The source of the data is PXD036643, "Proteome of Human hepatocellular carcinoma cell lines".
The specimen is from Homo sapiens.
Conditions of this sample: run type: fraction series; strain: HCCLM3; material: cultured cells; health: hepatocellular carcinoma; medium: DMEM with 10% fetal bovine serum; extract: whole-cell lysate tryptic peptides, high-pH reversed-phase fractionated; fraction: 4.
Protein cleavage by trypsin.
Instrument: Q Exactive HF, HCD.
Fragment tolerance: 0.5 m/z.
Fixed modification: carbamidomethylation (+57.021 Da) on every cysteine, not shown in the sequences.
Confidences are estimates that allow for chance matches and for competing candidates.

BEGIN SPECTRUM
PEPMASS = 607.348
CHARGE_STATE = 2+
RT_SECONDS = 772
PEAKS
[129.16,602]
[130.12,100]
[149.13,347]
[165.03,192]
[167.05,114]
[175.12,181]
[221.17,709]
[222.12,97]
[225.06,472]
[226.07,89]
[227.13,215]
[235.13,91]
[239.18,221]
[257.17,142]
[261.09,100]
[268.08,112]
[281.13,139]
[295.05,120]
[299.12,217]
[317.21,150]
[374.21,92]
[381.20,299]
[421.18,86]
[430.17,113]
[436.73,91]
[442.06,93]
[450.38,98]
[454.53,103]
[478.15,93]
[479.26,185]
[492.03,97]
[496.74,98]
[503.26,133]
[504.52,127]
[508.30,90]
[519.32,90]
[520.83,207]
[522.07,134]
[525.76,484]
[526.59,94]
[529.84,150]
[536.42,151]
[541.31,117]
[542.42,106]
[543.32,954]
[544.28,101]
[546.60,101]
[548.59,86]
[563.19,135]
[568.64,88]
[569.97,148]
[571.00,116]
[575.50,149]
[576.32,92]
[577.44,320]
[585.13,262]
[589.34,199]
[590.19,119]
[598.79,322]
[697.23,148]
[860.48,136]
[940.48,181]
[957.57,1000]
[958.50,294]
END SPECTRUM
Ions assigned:
ion	m/z
y2 +NK	261.09
y5 +N(deam)SN	577.44
y8 +GLL	860.48
y9 +P	957.57
y9^2+	479.26
y10^2+ +K	543.32
b2 +KK	257.17
y1-18	129.16
y9-17	940.48
b2-18	239.18
p-18^2+	598.79
y9 isotope	958.50
Best candidate: KKPGLLN(deam)SNNK, probability 35%; or KKPGLLNSNN(deam)K, probability 15%
Same sequence; the site is what is uncertain.
Neutral mass: 1212.681 Da